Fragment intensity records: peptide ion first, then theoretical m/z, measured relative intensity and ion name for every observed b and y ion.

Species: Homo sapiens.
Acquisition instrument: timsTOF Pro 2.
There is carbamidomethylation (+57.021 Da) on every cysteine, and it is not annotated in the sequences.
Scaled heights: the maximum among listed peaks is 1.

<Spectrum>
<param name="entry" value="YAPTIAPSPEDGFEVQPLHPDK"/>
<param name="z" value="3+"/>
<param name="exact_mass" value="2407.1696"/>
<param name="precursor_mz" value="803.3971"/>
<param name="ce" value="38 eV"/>
<m_z>332.160 359.193 433.208 496.251 531.783 546.292 609.336 617.329 706.388 714.382 804.389 834.447 847.905 896.431 931.950 933.515 1039.016 1062.558 1087.542 1607.770</m_z>
<intensity>0.38 0.83 0.72 0.27 0.55 0.37 0.54 0.45 0.40 0.41 0.50 0.98 0.38 1.00 0.56 0.42 0.48 0.58 0.97 0.22</intensity>
<ann>"b(3)" "y(3)" "b(4)" "y(4)" "y(9)²⁺" "b(5)" "y(5)" "b(6)" "y(6)" "b(7)" "y(14)²⁺" "y(7)" "y(15)²⁺" "y(16)²⁺" "y(17)²⁺" "y(8)" "y(19)²⁺" "y(9)" "y(20)²⁺" "y(14)"</ann>
</Spectrum>

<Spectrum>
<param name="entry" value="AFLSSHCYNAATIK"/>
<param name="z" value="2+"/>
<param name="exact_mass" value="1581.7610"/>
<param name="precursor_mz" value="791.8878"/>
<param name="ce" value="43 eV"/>
<m_z>219.113 332.197 419.229 432.282 506.261 617.362 643.320 780.425 803.350 940.456 966.414 1077.515 1151.494 1164.547 1251.579 1364.663 1436.663</m_z>
<intensity>0.73 0.84 0.32 0.46 0.39 0.36 0.90 0.70 0.37 0.37 0.23 1.00 0.23 0.18 0.34 0.11 0.19</intensity>
<ann>"b(2)" "b(3)" "b(4)" "y(4)" "b(5)" "y(6)" "b(6)" "y(7)" "b(7)" "y(8)" "b(8)" "y(9)" "b(10)" "y(10)" "y(11)" "y(12)" "b(13)"</ann>
</Spectrum>

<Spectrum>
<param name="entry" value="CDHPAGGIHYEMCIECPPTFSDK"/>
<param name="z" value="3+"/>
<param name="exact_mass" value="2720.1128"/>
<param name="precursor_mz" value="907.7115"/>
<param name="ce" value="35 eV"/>
<m_z>413.124 554.735 764.792 791.393 808.341 951.424 965.871 1080.467</m_z>
<intensity>0.42 1.00 0.49 0.34 0.05 0.51 0.88 0.35</intensity>
<ann>"b(3)" "b(10)²⁺" "b(13)²⁺" "y(7)" "b(8)" "y(8)" "b(16)²⁺" "y(9)"</ann>
</Spectrum>

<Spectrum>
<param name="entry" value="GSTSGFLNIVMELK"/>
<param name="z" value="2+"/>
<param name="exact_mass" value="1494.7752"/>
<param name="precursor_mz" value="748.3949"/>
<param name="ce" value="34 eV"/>
<m_z>537.230 619.348 650.314 732.432 764.357 846.475 877.441 959.559 1106.628 1107.550 1163.649</m_z>
<intensity>1.00 0.66 0.45 0.70 0.39 0.53 0.34 0.55 0.53 0.62 0.53</intensity>
<ann>"b(6)" "y(5)" "b(7)" "y(6)" "b(8)" "y(7)" "b(9)" "y(8)" "y(9)" "b(11)" "y(10)"</ann>
</Spectrum>

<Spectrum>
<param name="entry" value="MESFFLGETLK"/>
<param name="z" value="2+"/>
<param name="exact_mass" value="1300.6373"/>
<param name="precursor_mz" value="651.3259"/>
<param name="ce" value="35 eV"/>
<m_z>361.245 490.287 547.309 642.259 660.393 807.461 954.529 1041.562 1170.604</m_z>
<intensity>0.32 0.54 1.00 0.28 0.86 0.70 0.26 0.70 0.17</intensity>
<ann>"y(3)" "y(4)" "y(5)" "b(5)" "y(6)" "y(7)" "y(8)" "y(9)" "y(10)"</ann>
</Spectrum>

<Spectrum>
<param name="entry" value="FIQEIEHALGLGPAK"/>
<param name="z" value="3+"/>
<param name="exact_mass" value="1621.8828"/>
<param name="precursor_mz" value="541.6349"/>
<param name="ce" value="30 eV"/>
<m_z>315.203 389.218 484.745 485.308 496.780 542.330 553.322 655.414 681.872 726.451 738.414 760.388 863.510 992.552 1105.636 1234.679</m_z>
<intensity>0.59 0.70 0.59 0.64 0.67 0.42 1.00 0.29 0.40 0.87 0.78 0.41 0.36 0.76 0.70 0.22</intensity>
<ann>"y(3)" "b(3)" "b(8)²⁺" "y(5)" "y(10)²⁺" "y(6)" "y(11)²⁺" "y(7)" "y(13)²⁺" "y(8)" "y(14)²⁺" "b(6)" "y(9)" "y(10)" "y(11)" "y(12)"</ann>
</Spectrum>

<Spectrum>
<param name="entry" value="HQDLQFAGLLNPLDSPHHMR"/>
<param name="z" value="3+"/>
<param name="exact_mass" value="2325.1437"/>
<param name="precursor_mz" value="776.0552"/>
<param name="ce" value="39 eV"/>
<m_z>266.125 382.685 385.185 420.704 440.198 443.218 449.214 494.236 505.756 545.267 602.288 619.320 622.294 667.846 677.330 764.362 769.363 779.401 840.400 879.389 897.421 992.473 1010.505 1089.526 1123.589 1203.569 1237.632 1316.653</m_z>
<intensity>0.41 0.91 0.59 0.63 0.50 0.47 0.80 0.66 0.56 0.43 0.28 1.00 0.80 0.77 0.04 0.54 0.93 0.43 0.41 0.45 0.75 0.33 0.64 0.68 0.38 0.40 0.23 0.24</intensity>
<ann>"b(2)" "y(6)²⁺" "b(6)²⁺" "b(7)²⁺" "y(7)²⁺" "y(3)" "b(8)²⁺" "b(4)" "b(9)²⁺" "y(9)²⁺" "y(10)²⁺" "b(11)²⁺" "b(5)" "b(12)²⁺" "y(5)" "y(6)" "b(6)" "y(14)²⁺" "b(7)" "y(7)" "b(8)" "y(8)" "b(9)" "y(9)" "b(10)" "y(10)" "b(11)" "y(11)"</ann>
</Spectrum>

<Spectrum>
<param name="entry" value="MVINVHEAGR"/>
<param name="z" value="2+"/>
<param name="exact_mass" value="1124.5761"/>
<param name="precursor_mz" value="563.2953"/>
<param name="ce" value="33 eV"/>
<m_z>231.116 344.200 432.220 458.243 557.312 569.279 668.347 694.370 782.390 823.413 894.450 895.474 994.543</m_z>
<intensity>0.46 0.23 0.54 0.26 0.31 1.00 0.49 0.21 0.92 0.24 0.28 0.81 0.30</intensity>
<ann>"b(2)" "b(3)" "y(4)" "b(4)" "b(5)" "y(5)" "y(6)" "b(6)" "y(7)" "b(7)" "b(8)" "y(8)" "y(9)"</ann>
</Spectrum>

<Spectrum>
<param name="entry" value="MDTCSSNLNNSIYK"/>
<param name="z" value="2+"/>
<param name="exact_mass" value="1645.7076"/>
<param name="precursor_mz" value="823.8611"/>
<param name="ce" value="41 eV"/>
<m_z>247.075 310.176 348.122 423.260 508.153 510.292 595.185 624.335 738.378 796.260 851.462 909.344 965.505 1052.537 1137.430 1139.569 1299.600</m_z>
<intensity>0.74 0.54 0.71 0.70 0.26 0.42 0.50 0.48 0.42 0.47 0.57 0.29 0.40 1.00 0.48 0.21 0.29</intensity>
<ann>"b(2)" "y(2)" "b(3)" "y(3)" "b(4)" "y(4)" "b(5)" "y(5)" "y(6)" "b(7)" "y(7)" "b(8)" "y(8)" "y(9)" "b(10)" "y(10)" "y(11)"</ann>
</Spectrum>

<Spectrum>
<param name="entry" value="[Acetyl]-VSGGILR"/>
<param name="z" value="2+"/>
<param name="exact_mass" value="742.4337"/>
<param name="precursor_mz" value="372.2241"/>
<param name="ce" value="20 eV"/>
<m_z>229.118 286.140 288.203 343.161 456.245 458.309 515.330 602.362</m_z>
<intensity>0.16 0.13 0.13 0.16 0.12 0.18 1.00 0.09</intensity>
<ann>"b(2)" "b(3)" "y(2)" "b(4)" "b(5)" "y(4)" "y(5)" "y(6)"</ann>
</Spectrum>

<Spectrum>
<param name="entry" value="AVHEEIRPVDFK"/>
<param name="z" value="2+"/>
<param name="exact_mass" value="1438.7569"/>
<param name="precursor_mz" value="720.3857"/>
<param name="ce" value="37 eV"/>
<m_z>294.181 437.214 566.257 605.329 835.442 874.515 1132.600</m_z>
<intensity>1.00 0.86 0.70 0.09 0.76 0.83 0.70</intensity>
<ann>"y(2)" "b(4)" "b(5)" "y(5)" "b(7)" "y(7)" "y(9)"</ann>
</Spectrum>